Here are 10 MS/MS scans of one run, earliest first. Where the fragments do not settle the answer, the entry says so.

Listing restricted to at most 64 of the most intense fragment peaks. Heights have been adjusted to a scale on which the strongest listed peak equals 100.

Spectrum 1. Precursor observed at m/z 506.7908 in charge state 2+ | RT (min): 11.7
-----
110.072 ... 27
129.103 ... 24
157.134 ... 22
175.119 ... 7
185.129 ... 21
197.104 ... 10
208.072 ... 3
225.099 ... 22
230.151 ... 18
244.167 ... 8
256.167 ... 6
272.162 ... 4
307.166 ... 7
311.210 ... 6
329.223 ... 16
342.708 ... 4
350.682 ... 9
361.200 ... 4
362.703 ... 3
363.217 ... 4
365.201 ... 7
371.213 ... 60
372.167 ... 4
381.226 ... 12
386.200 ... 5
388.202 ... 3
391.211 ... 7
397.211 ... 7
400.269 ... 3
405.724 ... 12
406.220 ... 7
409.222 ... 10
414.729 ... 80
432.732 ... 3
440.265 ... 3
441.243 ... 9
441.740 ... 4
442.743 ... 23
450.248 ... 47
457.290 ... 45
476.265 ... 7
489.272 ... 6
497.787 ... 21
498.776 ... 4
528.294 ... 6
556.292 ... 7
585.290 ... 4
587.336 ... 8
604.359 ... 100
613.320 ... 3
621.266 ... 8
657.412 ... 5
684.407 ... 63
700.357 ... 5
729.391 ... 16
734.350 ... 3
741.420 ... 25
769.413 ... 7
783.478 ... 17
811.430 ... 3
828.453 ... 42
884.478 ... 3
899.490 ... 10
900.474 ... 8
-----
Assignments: y2 (244.17), y3 (400.27), y4 (457.29), y5 (604.36), y6 (741.42), y6++ (371.21), y7 (828.45), y7++ (414.73), y8 (899.49), y8++ (450.25), b2 (185.13), b3 (272.16), b4 (409.22), b5 (556.29), b7 (769.41), y1-H2O (129.10), y4-NH3 (440.27), y5-NH3 (587.34), y6-NH3++ (362.70), y7-NH3 (811.43), y7-H2O++ (405.72), y7-NH3++ (406.22), y8-H2O++ (441.24), y8-NH3++ (441.74), b4-H2O (391.21), a2 (157.13), a4 (381.23), a5 (528.29), parent-H2O++ (497.79), int SH-CO (197.10), int SH (225.10), int FGR (361.20), int SHF (372.17), immonium H (110.07)
Match: LASHFGRPK (confidence 0.99)

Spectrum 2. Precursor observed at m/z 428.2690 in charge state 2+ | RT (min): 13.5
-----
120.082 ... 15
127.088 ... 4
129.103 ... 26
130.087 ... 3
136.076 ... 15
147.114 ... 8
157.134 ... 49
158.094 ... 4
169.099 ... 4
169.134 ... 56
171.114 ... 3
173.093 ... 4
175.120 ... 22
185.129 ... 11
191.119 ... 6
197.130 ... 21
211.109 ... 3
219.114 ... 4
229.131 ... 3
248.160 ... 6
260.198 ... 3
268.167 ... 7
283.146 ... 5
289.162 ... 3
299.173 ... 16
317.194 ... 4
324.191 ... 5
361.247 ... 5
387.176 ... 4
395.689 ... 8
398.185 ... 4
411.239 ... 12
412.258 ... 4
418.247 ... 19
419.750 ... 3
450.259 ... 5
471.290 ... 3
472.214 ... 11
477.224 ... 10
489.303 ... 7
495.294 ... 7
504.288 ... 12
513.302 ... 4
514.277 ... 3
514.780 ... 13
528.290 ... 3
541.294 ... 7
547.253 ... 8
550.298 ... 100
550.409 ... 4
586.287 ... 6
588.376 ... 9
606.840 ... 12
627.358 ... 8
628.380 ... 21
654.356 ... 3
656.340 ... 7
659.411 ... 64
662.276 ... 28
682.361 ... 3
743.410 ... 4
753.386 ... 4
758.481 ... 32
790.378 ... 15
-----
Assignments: y1 (147.11), y2 (248.16), y3 (361.25), y4 (489.30), y5 (588.38), y6 (659.41), y7 (758.48), b2 (197.13), b3 (268.17), b5 (495.29), y1-H2O (129.10), y1-NH3 (130.09), y4-H2O (471.29), a2 (169.13), int AVQ (299.17), int AVQL (412.26)
Match: PVAVQLTK (confidence 0.99)

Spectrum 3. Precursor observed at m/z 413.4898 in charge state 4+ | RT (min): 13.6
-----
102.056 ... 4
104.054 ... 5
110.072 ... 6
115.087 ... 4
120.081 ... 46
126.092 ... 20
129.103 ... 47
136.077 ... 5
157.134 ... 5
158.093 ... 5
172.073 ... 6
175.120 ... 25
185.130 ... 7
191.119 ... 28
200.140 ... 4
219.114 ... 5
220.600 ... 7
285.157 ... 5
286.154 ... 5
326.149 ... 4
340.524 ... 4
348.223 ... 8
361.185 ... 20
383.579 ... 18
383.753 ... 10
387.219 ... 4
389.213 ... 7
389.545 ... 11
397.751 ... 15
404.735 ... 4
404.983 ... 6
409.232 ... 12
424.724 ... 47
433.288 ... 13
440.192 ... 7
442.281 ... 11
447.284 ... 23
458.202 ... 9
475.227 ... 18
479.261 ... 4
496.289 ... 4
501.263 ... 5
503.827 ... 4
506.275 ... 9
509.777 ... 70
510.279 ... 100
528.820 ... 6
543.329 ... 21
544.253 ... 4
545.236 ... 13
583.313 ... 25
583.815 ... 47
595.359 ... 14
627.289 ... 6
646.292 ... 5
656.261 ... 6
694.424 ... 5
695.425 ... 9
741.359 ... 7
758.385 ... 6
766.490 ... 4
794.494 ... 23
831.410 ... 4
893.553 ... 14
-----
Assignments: y1 (175.12), y3 (361.19), y4 (475.23), y7 (758.39), b2 (200.14), b6 (695.43), b7 (794.49), b7++ (397.75), b8 (893.55), b8++ (447.28), b9++ (503.83), y1-NH3 (158.09), y2-H2O (286.15), y4-NH3 (458.20), y5-H2O (544.25), y5-NH3 (545.24), y6-H2O (627.29), y7-NH3 (741.36), parent-NH3++++ (409.23), int ERPL (496.29), immonium E (102.06)
Match: AKERPLVVLT(-18.01)SNGER (confidence 0.60) or AKERPLVVLTS(-18.01)NGER (confidence 0.30)

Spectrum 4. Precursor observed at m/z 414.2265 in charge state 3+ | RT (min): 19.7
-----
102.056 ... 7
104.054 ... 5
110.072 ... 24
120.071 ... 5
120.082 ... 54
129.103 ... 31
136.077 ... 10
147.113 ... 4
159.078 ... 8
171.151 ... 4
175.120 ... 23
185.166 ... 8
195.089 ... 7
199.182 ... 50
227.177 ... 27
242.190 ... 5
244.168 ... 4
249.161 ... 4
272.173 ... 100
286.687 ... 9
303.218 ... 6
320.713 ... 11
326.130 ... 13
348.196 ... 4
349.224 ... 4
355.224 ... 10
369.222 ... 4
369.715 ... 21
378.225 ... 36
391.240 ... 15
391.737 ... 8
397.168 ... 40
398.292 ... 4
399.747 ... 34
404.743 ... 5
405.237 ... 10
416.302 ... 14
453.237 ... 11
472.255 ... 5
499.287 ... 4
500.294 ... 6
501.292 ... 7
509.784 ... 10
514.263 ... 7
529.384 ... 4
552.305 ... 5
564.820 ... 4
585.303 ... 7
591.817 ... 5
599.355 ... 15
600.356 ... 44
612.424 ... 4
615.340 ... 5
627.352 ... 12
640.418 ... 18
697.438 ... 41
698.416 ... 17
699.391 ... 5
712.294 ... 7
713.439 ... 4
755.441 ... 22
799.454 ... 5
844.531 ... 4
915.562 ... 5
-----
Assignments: y1 (175.12), y2 (303.22), y3 (416.30), y4 (529.38), y6 (697.44), y6++ (349.22), y10++ (552.31), b2 (195.09), b3 (326.13), b4 (397.17), b7 (712.29), y3-H2O (398.29), immonium M (104.05), immonium H (110.07), immonium F (120.08)
Match: HGMAFQ(-17.03)GLLKR (confidence 0.65) or HGMAFGQ(-17.03)LLKR (confidence 0.05) or anything else (confidence 0.30)

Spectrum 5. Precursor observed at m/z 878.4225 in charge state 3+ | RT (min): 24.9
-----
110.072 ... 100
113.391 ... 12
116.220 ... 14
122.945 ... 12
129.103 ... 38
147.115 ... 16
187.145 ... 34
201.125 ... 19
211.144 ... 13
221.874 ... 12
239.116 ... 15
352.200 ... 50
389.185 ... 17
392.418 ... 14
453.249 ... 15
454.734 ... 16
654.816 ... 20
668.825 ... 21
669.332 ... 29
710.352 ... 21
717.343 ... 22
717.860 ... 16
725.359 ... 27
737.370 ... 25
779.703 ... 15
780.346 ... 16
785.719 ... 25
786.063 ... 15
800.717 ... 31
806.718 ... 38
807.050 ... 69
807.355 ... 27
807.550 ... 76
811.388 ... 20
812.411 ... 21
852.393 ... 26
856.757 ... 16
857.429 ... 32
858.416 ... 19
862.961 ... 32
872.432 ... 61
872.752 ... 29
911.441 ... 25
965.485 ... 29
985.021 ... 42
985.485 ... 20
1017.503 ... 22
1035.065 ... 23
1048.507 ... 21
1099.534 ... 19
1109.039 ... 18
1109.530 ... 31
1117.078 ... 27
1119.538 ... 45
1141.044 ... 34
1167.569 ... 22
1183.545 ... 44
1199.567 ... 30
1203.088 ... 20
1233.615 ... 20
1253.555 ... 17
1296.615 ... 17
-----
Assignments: y6 (737.37), y7 (852.39), y8 (965.49), y10 (1183.55), y11 (1296.62), y12++ (717.34), y15++ (911.44), y19++ (1141.04), y20+++ (806.72), b3 (352.20), b4 (453.25), b6 (710.35), b7 (811.39), b8++ (454.73), b10 (1199.57), b11++ (668.83), b12++ (725.36), y9-CH4SO (1048.51), y19-CH4SO++ (1109.04), a2 (187.15), parent-CH4SO+++ (856.76), parent-NH3+++ (872.43), int PYQ (389.19), immonium H (110.07), b11++ M+1 (669.33), y20+++ M+1 (807.05)
Match: TLHTEQTPYQHLAM(+15.99)IDTEQFGR as its M+1 isotope (confidence 0.99)

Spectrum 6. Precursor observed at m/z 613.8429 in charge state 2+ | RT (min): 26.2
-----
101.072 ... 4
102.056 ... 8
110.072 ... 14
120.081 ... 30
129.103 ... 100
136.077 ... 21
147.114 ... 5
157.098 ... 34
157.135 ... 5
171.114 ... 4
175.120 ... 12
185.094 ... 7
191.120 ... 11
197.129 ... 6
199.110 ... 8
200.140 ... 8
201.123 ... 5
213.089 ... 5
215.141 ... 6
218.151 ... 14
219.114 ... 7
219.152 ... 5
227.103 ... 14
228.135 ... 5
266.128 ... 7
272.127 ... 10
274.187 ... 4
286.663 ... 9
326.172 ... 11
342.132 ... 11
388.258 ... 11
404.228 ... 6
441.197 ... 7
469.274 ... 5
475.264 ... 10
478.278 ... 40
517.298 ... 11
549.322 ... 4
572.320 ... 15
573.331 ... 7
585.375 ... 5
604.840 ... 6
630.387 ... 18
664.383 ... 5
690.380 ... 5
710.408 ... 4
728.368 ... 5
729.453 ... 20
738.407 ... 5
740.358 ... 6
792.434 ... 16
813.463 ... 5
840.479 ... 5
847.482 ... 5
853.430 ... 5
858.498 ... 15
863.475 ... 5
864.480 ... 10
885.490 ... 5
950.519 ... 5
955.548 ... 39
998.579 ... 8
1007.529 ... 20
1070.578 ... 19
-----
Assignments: y2 (218.15), y4 (388.26), y5 (517.30), y6 (630.39), y7 (729.45), y8 (858.50), y9 (955.55), y9++ (478.28), y10 (1070.58), b2 (157.10), b3 (272.13), y2-H2O (200.14), y2-NH3 (201.12), y8-H2O (840.48), y9-H2O++ (469.27), a2 (129.10), int GL (171.11), int DP-CO (185.09), int PE-CO (199.11), int DP (213.09), int PE (227.10), int PEV (326.17), int DPE (342.13), int VDPE (441.20), immonium E (102.06), y2 M+1 (219.15)
Match: GVDPEVIEGLKA (confidence 0.99)

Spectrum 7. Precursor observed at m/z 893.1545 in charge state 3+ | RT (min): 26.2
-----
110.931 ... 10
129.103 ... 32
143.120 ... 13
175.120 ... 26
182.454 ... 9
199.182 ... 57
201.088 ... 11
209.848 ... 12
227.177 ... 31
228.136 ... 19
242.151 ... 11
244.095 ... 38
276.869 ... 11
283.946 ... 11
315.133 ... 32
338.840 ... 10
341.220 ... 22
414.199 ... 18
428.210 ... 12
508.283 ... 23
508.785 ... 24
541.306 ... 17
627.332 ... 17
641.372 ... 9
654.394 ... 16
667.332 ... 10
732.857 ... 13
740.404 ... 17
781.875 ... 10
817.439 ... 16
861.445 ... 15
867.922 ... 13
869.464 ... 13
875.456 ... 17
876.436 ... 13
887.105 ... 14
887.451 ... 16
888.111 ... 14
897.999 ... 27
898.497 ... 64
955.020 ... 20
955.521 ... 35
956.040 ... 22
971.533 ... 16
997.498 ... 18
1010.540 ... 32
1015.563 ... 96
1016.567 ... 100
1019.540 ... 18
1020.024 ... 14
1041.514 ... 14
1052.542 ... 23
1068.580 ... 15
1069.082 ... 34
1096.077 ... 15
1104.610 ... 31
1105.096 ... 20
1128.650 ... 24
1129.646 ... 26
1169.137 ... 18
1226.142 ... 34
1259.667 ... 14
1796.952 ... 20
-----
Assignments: y5 (654.39), y8 (1015.56), y8++ (508.28), y9 (1128.65), y15++ (898.00), y16++ (955.02), y17++ (1019.54), y18++ (1069.08), y19++ (1104.61), y21++ (1226.14), b2 (227.18), b3 (341.22), b5 (541.31), y1-H2O (129.10), y17-H2O++ (1010.54), y19-NH3++ (1096.08), a2 (199.18), int NEA (315.13), int NEAV (414.20), int PTYHK (627.33), y8++ M+1 (508.79), y16++ M+1 (955.52), y8 M+1 (1016.57), y9 M+1 (1129.65)
Match: LLNEAVQ(+0.98)NPNLDQVIPTYHKIEK (confidence 0.35) or LLNEAVQNPN(+0.98)LDQVIPTYHKIEK (confidence 0.25) or LLNEAVQN(+0.98)PNLDQVIPTYHKIEK (confidence 0.15) or LLNEAVQNPNLDQ(+0.98)VIPTYHKIEK (confidence 0.10) or anything else (confidence 0.15)

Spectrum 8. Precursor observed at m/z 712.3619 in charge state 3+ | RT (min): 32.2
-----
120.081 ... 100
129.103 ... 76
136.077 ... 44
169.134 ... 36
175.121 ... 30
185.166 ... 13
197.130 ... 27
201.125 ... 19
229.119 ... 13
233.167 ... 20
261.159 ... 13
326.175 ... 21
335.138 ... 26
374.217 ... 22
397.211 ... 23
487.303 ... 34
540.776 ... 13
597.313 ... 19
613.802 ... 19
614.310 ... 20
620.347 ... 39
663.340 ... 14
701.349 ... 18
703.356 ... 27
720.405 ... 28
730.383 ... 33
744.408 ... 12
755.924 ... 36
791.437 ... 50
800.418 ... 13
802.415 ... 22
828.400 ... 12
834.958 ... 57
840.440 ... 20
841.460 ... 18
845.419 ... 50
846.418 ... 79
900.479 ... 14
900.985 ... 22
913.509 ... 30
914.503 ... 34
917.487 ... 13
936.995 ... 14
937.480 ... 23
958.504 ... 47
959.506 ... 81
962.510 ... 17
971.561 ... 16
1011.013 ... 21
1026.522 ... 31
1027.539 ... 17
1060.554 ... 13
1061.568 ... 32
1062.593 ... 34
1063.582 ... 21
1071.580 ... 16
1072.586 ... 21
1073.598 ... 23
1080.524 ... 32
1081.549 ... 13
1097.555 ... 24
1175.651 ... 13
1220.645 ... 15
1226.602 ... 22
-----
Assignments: y1 (175.12), y7 (744.41), y12++ (620.35), y14++ (720.41), y15++ (755.92), y16++ (791.44), y17++ (834.96), y18++ (900.48), b3 (335.14), immonium Y (136.08), y18++ M+1 (900.99)
Match: YGNMSAASIPVALDEAVRGGR as its M+1 isotope (confidence 0.60) or YGN(+0.98)MSAASIPVALDEAVRGGR (confidence 0.30)

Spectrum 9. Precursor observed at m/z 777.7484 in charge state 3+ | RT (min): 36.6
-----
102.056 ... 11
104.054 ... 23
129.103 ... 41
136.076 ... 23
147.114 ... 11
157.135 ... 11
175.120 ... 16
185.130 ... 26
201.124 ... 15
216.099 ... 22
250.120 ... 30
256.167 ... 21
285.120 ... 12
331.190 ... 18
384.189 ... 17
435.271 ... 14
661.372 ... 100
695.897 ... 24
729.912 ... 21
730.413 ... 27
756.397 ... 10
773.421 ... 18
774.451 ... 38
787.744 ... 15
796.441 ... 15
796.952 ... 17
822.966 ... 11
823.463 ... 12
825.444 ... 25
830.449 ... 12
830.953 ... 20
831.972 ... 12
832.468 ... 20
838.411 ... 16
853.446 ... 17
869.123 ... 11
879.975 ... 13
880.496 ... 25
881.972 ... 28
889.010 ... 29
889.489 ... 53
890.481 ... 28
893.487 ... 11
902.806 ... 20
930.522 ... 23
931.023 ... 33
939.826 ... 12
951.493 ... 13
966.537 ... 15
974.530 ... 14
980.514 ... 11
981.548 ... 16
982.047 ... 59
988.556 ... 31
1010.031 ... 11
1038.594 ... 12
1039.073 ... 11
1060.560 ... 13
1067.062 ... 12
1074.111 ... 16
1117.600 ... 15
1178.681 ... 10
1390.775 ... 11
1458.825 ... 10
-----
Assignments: y1 (147.11), y6 (893.49), y12 (1458.83), y12++ (729.91), y13++ (773.42), y14++ (830.45), y15++ (879.98), y1-H2O (129.10), y7-H2O (988.56), y8-NH3 (1117.60), immonium E (102.06), y12++ M+1 (730.41), y14++ M+1 (830.95)
Match: AATESLVNSPAGVQILTWW(+31.99)KK (confidence 0.20) or AATESLVNSPAGVQILTW(+31.99)WKK (confidence 0.20) or anything else (confidence 0.60)

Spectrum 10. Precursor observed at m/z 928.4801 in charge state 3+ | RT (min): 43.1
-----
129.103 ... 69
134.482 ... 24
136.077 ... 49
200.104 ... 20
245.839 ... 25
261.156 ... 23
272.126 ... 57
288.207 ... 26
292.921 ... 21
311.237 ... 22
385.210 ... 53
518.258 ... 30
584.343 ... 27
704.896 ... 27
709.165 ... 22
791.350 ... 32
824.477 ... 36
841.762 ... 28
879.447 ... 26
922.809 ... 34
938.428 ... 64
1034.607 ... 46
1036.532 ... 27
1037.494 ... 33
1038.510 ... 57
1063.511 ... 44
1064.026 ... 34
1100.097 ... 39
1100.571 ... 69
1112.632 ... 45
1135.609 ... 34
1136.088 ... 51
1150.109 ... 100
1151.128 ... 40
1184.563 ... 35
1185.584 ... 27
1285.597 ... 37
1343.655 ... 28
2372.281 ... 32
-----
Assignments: y3 (261.16), y5 (518.26), y8 (791.35), y9 (938.43), y10 (1037.49), y11 (1184.56), y12 (1285.60), b9 (824.48), b11 (1034.61), y1-H2O (129.10), b14-H2O++ (704.90), int AGA (200.10), immonium Y (136.08)
Match: KNPAGALATPIYQTATFVFDSAEQGGK as its M+1 isotope (confidence 0.90)

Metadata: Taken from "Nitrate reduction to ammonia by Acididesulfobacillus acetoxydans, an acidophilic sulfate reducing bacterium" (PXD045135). Derived from Acididesulfobacillus acetoxydans. Conditions of this sample: strain: DSM 29876; material: cells; medium: anoxic basal medium with glycerol and yeast extract; time: mid-exponential phase; treatment: nitrate as electron acceptor (20 mM nitrate). For digestion, trypsin was used. Acquisition details: instrument Orbitrap Exploris 480, fragmentation HCD.